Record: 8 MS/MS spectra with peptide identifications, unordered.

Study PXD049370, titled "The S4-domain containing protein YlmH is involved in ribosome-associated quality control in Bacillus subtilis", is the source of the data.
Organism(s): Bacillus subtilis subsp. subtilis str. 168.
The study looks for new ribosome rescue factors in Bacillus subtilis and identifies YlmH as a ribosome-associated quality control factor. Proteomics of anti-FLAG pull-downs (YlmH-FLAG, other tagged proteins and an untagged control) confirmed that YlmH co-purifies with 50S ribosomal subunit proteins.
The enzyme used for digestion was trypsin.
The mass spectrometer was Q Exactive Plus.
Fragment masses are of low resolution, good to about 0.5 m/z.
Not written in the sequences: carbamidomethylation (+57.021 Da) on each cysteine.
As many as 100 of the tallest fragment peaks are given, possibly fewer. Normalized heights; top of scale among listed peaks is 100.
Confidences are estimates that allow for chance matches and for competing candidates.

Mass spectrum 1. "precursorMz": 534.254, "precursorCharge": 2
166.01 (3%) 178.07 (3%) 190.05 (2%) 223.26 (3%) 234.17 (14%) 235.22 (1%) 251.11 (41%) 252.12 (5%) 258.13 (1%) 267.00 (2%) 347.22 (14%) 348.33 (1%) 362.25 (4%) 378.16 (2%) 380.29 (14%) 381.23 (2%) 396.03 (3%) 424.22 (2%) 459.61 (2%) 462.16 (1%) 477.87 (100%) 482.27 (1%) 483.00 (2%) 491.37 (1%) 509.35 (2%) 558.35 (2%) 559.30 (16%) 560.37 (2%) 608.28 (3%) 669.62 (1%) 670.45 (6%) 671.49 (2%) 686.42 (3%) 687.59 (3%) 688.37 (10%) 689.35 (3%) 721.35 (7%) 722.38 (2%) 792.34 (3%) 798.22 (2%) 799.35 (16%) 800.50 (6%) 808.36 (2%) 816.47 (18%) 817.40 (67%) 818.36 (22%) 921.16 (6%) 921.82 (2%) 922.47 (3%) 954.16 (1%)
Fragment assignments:
y3+ +AEK: 347.22
y5+ +PN(+0.98): 559.30
y6+ +E: 688.37
y7+ +E: 817.40
y8++ +H: 477.87
b2+ +IH: 251.11
b3+ +E: 380.29
b4+ +E: 509.35
b6+ +PN(+0.98): 721.35
b7+ +A: 792.34
y6-H2O+: 670.45
y7-H2O+: 799.35
b2-NH3+: 234.17
b3-H2O+: 362.25
a2+: 223.26
b3+ 13C: 381.23
y5+ 13C: 560.37
y6-H2O+ 13C: 671.49
y6+ 13C: 689.35
b6+ 13C: 722.38
y7-H2O+ 13C: 800.50
y7+ 13C: 818.36
Candidate: IHEEPN(+0.98)AEK
Chance of being right: 0.99
From protein: Ribonuclease R (rnr, O32231)

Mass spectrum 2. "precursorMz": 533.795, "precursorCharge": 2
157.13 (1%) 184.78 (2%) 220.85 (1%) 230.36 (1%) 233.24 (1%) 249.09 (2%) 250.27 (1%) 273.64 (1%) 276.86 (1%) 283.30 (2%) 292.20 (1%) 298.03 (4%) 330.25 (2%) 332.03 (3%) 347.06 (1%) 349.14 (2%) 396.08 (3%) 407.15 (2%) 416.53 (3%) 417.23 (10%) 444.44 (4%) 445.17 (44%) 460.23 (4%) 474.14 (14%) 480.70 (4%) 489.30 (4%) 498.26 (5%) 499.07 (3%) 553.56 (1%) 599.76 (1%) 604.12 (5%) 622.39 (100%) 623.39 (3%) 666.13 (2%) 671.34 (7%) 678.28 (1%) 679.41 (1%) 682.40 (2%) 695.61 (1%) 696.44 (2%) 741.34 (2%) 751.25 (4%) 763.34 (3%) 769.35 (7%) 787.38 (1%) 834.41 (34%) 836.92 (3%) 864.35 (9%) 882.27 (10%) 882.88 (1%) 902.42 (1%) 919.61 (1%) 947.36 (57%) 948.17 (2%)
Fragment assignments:
y3+ +YIT: 396.08
y5+ +PE: 622.39
y6+ +F: 769.35
y7+ +L: 882.27
b3+ +AIL: 298.03
b4+ +F: 445.17
b6+ +PE: 671.34
b7+ +Y: 834.41
b8+ +I: 947.36
y5-H2O+: 604.12
y6-H2O+: 751.25
y7-H2O+: 864.35
a4+: 417.23
y5+ 13C: 623.39
b8+ 13C: 948.17
Candidate: AILFPEYIT
Chance of being right: 0.99
From protein: Ribosome-associated protein quality control protein P2 (rqcP2, P71020)

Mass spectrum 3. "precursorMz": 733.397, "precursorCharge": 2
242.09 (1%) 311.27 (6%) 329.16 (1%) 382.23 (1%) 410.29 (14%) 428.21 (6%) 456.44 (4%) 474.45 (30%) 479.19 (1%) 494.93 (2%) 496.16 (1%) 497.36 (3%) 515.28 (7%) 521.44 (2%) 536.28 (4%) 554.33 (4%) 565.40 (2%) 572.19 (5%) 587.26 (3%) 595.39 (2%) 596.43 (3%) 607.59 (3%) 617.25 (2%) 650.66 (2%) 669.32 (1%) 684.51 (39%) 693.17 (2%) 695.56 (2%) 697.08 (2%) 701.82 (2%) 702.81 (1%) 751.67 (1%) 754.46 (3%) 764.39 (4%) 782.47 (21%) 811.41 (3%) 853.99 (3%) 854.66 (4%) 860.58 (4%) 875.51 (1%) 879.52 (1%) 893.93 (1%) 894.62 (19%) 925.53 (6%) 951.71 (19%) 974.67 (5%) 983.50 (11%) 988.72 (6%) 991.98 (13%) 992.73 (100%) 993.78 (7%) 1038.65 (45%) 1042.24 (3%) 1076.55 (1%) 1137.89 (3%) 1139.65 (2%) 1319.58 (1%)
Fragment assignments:
y4+: 474.45
y5+ +L: 587.26
y6+ +P: 684.51
y8+ +PI: 894.62
y9+ +G: 951.71
y10+ +S: 1038.65
y11+ +V: 1137.89
b5+: 428.21
b6+ +S: 515.28
b7+ +G: 572.19
b9+ +PI: 782.47
b10+ +P: 879.52
b11+ +L: 992.73
y4-H2O+: 456.44
b4-H2O+: 311.27
b5-H2O+: 410.29
b6-H2O+: 497.36
b7-H2O+: 554.33
b9-H2O+: 764.39
b11-H2O+: 974.67
a9+: 754.46
b11+ 13C: 993.78
Candidate: (+26.02)-SGASVSGPIPLPTEK
Chance of being right: 0.85
From protein: Small ribosomal subunit protein uS10 (rpsJ, P21471)

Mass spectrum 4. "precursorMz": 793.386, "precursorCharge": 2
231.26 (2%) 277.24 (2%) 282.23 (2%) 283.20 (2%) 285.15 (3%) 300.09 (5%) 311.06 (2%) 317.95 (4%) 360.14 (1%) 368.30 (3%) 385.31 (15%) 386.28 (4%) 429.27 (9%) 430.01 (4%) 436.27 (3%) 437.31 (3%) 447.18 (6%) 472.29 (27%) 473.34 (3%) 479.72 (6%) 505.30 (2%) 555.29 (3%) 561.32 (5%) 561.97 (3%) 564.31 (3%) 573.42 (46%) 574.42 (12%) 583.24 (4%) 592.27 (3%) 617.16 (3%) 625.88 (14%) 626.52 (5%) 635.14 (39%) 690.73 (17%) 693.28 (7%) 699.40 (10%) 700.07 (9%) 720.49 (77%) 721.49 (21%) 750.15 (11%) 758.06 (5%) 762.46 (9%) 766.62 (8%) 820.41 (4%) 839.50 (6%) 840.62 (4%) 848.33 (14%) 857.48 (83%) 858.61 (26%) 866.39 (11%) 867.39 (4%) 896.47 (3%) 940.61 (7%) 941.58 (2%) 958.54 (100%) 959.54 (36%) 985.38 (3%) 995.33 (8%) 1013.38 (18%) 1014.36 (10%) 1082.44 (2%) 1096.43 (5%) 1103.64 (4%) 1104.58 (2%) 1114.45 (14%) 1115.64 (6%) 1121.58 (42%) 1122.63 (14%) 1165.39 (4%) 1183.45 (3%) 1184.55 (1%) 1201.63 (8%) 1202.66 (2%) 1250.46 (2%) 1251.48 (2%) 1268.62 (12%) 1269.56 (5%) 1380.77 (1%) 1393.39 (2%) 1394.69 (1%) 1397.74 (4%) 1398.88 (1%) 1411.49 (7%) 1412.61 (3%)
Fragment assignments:
y3+ +PIR: 385.31
y4+ +S: 472.29
y5+ +T: 573.42
y6+ +F: 720.49
y7+ +H: 857.48
y7++: 429.27
y8+ +T: 958.54
y9+ +Y: 1121.58
y9++: 561.32
y10+ +F: 1268.62
y10++: 635.14
y11+ +E: 1397.74
y11++: 699.40
y12++ +T: 750.15
b7+: 866.39
b8+ +F: 1013.38
b9+ +T: 1114.45
b10+ +S: 1201.63
y3-NH3+: 368.30
y5-H2O+: 555.29
y7-H2O+: 839.50
y8-H2O+: 940.61
y9-H2O+: 1103.64
y10-H2O++: 625.88
b3-H2O+: 300.09
b4-H2O+: 447.18
b7-H2O+: 848.33
b9-H2O+: 1096.43
b10-H2O+: 1183.45
y3+ 13C: 386.28
y4+ 13C: 473.34
y5+ 13C: 574.42
y6+ 13C: 721.49
y7-H2O+ 13C: 840.62
y7+ 13C: 858.61
b7+ 13C: 867.39
y8+ 13C: 959.54
b8+ 13C: 1014.36
b9+ 13C: 1115.64
y9+ 13C: 1122.63
b10+ 13C: 1202.66
y10+ 13C: 1269.56
y11+ 13C: 1398.88
Candidate: STEFYTHFTSPIR
Chance of being right: 0.99
From protein: Ribonuclease R (rnr, O32231)

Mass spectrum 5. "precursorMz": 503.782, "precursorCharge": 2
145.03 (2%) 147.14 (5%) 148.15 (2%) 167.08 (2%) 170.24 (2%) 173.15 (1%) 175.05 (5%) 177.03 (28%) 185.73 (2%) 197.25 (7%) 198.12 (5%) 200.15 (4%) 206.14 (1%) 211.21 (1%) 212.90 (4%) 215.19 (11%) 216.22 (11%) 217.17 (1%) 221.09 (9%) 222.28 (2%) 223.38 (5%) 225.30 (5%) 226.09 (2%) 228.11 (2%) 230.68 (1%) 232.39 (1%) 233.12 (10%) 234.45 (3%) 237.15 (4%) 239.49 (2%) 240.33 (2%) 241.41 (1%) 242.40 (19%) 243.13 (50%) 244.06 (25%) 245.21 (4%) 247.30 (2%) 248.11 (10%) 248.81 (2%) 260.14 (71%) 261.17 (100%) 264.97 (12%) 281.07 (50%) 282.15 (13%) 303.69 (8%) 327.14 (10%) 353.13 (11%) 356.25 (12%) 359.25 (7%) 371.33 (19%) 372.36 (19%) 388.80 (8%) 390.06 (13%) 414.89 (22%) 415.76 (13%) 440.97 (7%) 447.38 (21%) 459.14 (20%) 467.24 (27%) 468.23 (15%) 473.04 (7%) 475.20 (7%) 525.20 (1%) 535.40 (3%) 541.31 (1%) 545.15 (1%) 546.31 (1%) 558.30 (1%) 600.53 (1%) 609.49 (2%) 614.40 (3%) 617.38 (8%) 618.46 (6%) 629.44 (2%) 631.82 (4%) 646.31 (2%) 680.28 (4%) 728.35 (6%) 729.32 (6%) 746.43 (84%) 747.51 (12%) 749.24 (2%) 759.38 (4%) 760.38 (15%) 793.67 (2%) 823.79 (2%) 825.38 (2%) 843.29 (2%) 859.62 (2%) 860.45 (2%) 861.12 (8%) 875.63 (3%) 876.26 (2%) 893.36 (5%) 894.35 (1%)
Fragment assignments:
y1+ +K: 147.14
y2+ +T: 248.11
y5+ +QLQ: 617.38
y6+ +E: 746.43
y7+ +F: 893.36
y7++: 447.38
b2+ +LF: 261.17
b3+ +E: 390.06
b6+ +QLQ: 759.38
y3-NH3+: 359.25
y6-H2O+: 728.35
b2-H2O+: 243.13
b3-H2O+: 372.36
b5-NH3+: 614.40
a2+: 233.12
y6+ 13C: 747.51
y7+ 13C: 894.35
Candidate: LFEQLQTK
Chance of being right: 0.90

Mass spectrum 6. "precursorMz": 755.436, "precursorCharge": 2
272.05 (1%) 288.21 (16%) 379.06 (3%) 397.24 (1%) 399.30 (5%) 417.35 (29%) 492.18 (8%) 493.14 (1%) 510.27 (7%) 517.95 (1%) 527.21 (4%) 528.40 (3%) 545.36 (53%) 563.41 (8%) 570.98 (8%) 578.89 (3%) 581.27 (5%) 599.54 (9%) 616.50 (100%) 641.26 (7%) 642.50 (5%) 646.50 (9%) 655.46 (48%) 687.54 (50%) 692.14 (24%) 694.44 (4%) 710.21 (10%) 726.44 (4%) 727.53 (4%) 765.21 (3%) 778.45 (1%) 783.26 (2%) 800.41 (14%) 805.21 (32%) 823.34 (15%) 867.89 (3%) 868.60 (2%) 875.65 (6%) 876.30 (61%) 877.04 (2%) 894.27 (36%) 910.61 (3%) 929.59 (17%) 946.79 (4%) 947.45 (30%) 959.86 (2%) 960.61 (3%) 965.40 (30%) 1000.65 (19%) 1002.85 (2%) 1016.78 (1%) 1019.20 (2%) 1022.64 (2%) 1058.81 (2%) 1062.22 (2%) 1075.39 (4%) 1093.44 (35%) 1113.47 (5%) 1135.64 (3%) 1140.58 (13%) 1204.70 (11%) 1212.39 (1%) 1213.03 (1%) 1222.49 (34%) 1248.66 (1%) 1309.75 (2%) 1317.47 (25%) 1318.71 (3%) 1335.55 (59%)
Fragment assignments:
y2+ +IR: 288.21
y3+ +E: 417.35
y4+ +Q: 545.36
y5+ +A: 616.50
y6+ +A: 687.54
y7+ +L: 800.41
y8+ +E: 929.59
y9+ +A: 1000.65
y10+ +L: 1113.47
y12+ +PV: 1309.75
y12++: 655.46
b4+: 397.24
b5+ +L: 510.27
b6+ +A: 581.27
b7+ +E: 710.21
b8+ +L: 823.34
b9+ +A: 894.27
b10+ +A: 965.40
b11+ +Q: 1093.44
b12+ +E: 1222.49
b13+ +I: 1335.55
y3-H2O+: 399.30
y4-H2O+: 527.21
y12-H2O++: 646.50
b4-H2O+: 379.06
b5-H2O+: 492.18
b6-H2O+: 563.41
b10-H2O+: 947.45
b12-H2O+: 1204.70
b5-H2O+ 13C: 493.14
Candidate: SLPVLAELAAQEIR
Chance of being right: 0.99
From protein: Repressor Rok (rok, O34857)

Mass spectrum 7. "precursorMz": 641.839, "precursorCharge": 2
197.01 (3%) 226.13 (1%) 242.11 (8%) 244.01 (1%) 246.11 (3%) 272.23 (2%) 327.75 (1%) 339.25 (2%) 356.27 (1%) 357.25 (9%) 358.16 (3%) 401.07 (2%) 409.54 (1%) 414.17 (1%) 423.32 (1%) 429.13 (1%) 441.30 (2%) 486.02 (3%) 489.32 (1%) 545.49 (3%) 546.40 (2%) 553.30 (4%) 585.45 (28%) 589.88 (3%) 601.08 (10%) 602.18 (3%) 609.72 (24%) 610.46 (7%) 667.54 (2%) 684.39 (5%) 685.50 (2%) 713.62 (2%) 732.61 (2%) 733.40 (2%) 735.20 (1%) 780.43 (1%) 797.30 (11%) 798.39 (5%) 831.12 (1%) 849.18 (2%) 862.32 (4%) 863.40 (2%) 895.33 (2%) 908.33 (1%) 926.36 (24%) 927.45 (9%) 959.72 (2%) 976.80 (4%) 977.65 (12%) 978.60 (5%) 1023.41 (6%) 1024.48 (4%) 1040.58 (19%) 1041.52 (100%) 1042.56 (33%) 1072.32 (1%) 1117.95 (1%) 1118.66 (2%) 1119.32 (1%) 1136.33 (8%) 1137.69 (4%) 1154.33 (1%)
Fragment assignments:
y5+: 684.39
y6+ +I: 797.30
y7+ +E: 926.36
y8+ +N(+0.98): 1041.52
y9++ +K: 585.45
b2+ +IK: 242.11
b3+ +N(+0.98): 357.25
b4+ +E: 486.02
b9+: 1136.33
y4-NH3+: 553.30
b3-H2O+: 339.25
b3+ 13C: 358.16
y5+ 13C: 685.50
y6+ 13C: 798.39
y7+ 13C: 927.45
y8+ 13C: 1042.56
Candidate: IKN(+0.98)EINM(+15.99)YIK
Chance of being right: 0.90
Other contenders: IKNEIN(+0.98)M(+15.99)YIK (prob. 0.05)
From protein: DNA integrity scanning protein DisA (disA, P37573)

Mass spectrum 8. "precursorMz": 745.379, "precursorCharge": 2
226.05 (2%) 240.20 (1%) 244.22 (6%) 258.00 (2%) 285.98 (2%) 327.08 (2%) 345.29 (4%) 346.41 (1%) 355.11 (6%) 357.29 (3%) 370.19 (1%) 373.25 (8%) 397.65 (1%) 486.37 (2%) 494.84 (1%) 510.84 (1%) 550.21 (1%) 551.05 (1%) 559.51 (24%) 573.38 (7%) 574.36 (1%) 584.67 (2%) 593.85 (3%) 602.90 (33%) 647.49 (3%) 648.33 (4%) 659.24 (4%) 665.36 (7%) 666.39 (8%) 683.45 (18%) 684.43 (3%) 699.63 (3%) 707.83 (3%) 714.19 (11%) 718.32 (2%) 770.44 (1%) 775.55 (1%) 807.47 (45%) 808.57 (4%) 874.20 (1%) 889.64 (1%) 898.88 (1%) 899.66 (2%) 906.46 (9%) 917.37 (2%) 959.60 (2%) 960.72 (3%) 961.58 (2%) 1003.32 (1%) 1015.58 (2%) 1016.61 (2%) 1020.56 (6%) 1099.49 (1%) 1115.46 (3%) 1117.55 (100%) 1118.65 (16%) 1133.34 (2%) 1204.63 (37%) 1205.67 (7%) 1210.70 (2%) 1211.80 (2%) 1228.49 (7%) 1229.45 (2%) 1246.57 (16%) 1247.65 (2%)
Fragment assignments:
y2+ +PK: 244.22
y3+ +L: 357.29
y4+ +E: 486.37
y5+ +S: 573.38
y7+ +SF: 807.47
y8+ +V: 906.46
y9+ +N: 1020.56
y10+ +P: 1117.55
y10++: 559.51
y11+ +S: 1204.63
y11++: 602.90
b4+: 373.25
b7+ +PNV: 683.45
b8+ +S: 770.44
b12+: 1246.57
y11-H2O++: 593.85
b4-H2O+: 355.11
b7-H2O+: 665.36
b7-NH3+: 666.39
b11-H2O+: 1115.46
a4+: 345.29
y5+ 13C: 574.36
b7+ 13C: 684.43
y7+ 13C: 808.57
y10+ 13C: 1118.65
y11+ 13C: 1205.67
b12+ 13C: 1247.65
Candidate: N(+0.98)GISPNVSFSELPK
Chance of being right: 0.98
From protein: Uncharacterized protein YtfP (ytfP, Q795R8)